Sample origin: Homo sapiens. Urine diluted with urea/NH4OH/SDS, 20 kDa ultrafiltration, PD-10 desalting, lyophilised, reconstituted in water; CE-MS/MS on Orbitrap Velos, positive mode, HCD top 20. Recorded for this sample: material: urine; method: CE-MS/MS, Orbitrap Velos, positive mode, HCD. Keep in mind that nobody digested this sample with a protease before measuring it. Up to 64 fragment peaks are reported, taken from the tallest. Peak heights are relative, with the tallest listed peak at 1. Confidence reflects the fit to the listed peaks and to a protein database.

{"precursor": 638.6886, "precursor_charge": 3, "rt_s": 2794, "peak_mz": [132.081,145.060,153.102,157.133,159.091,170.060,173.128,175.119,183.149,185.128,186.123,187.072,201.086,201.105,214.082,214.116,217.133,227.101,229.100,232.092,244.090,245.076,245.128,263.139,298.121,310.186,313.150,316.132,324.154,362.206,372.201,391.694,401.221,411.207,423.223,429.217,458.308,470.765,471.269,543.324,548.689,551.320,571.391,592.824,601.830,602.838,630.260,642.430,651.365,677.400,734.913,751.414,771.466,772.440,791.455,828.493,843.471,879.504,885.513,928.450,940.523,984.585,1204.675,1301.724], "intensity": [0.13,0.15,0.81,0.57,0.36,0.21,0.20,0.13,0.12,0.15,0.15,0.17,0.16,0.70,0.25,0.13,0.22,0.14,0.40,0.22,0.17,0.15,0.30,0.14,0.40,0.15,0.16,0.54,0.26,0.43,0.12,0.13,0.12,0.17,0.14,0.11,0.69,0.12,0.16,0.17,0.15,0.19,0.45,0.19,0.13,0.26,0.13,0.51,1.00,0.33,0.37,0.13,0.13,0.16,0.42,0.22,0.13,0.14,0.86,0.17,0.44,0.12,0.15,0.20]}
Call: AIPMSIPPEVKFNKPFV 90%
Modifications: none
Mass error: -2.4 ppm
Explained intensity: 18%
Cleavages seen: 6 of 16
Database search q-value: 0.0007
Fragment ions: a2 (157.13), b2 (185.13), y3 (362.21), y10++ (602.84), y11++ (651.37), y6 (751.41), y7 (879.50), y10 (1204.68), y11 (1301.72)
Probable co-eluting peptide: WGKVNVDEVGGEALGRLL (3+), giving b3 (372.20), y4 (458.31), b4 (471.27), y5 (571.39), y6 (642.43), y7 (771.47), y8 (828.49), y9 (885.51), b8 (928.45), y10 (984.59)